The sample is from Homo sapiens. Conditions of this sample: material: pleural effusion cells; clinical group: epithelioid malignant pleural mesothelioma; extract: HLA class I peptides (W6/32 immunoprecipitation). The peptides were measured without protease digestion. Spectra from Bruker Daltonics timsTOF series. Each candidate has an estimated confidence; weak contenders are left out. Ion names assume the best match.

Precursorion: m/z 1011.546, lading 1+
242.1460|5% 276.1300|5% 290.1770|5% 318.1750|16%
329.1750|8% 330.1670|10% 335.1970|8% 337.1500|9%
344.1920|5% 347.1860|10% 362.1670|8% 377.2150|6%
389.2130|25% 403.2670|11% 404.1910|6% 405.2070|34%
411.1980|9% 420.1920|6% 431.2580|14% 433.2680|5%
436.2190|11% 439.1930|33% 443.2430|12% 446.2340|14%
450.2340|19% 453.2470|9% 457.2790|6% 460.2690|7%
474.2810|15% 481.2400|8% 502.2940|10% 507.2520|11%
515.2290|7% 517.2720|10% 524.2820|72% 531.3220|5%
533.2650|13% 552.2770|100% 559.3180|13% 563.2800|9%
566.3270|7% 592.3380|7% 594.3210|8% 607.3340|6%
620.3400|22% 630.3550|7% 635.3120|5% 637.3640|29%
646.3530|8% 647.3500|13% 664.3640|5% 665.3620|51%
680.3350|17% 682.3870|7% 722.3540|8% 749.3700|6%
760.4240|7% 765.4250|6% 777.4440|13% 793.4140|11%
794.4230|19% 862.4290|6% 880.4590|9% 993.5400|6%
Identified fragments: 347.19 = y3 +QSL, 460.27 = y4 +I, 607.33 = y5 +F, 664.36 = y6 +G, 777.44 = y7 +I, 405.21 = b4, 552.28 = b5 +F, 665.36 = b6 +I, 793.41 = b7 +Q, 880.46 = b8 +S, 329.18 = y3-H2O, 443.24 = y4-NH3, 646.35 = y6-H2O, 760.42 = y7-NH3, 647.35 = b6-H2O, 862.43 = b8-H2O, 377.22 = a4, 524.28 = a5, 637.36 = a6, 765.43 = a7, 993.54 = parent-H2O, 318.18 = int IGF, 389.21 = int FIQ, 431.26 = int IGFI, 446.23 = int GFIQ, 481.24 = int YIGF
Ranked matches:
1. AYIGFIQSL	near certain, 99%
Chemical formula: C49H74N10O13
Intensity explained: 57%
Precursor neutral mass: 1010.539 Da
Order taken from the database: A1-Y2